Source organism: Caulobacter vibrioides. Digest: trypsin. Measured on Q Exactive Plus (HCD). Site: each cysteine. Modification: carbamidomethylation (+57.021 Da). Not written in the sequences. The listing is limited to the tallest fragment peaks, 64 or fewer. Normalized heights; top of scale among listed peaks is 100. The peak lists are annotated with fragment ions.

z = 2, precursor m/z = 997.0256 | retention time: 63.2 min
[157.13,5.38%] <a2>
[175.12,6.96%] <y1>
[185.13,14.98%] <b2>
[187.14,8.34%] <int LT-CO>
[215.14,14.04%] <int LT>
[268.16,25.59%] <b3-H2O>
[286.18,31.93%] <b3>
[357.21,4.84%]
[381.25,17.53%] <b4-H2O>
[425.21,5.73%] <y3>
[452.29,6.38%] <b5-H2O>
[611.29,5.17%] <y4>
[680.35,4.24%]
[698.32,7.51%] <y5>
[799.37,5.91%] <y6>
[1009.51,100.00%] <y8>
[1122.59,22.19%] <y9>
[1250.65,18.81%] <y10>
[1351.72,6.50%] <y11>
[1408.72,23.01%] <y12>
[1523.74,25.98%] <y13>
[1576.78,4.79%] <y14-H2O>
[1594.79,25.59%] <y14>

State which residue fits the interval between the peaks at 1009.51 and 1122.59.
Delta = 113.08; match: leucine or isoleucine (L/I) (residue mass 113.08).

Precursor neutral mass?
Subtract 1.00728 from the m/z and multiply the result by 2: 1992.037 Da.

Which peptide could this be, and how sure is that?
ALTLADGTQLPLTSWSYR (prob. 99%)

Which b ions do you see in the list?
b2 and b3.